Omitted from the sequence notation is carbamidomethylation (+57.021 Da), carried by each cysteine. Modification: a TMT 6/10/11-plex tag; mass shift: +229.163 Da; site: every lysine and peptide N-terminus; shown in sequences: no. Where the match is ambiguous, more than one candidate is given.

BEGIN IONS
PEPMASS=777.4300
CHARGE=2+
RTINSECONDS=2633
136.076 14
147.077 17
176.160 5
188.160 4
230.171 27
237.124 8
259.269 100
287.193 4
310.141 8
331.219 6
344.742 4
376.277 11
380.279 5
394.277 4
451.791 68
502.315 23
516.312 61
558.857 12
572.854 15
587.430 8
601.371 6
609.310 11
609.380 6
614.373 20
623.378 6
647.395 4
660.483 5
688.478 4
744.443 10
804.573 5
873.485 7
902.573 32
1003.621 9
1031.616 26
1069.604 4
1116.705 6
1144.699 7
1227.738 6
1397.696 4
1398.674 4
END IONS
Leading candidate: TYN[+0.9840]NAIGVDK, probability 30%
Observed mass: 1552.845 Da
Fragment ions:
230.17  intact tag
136.08  Y immonium
609.31  b_3
376.28  y_1
331.22  b_1
647.40  y_4

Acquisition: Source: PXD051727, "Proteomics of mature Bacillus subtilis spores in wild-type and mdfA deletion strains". Sample source (organism): Bacillus subtilis PY79. The sample: strain: PY79; material: mature spores; extract: high pH reversed-phase peptide fraction; fraction: 3. Protein digestion was performed with trypsin. Data acquired on Orbitrap Fusion.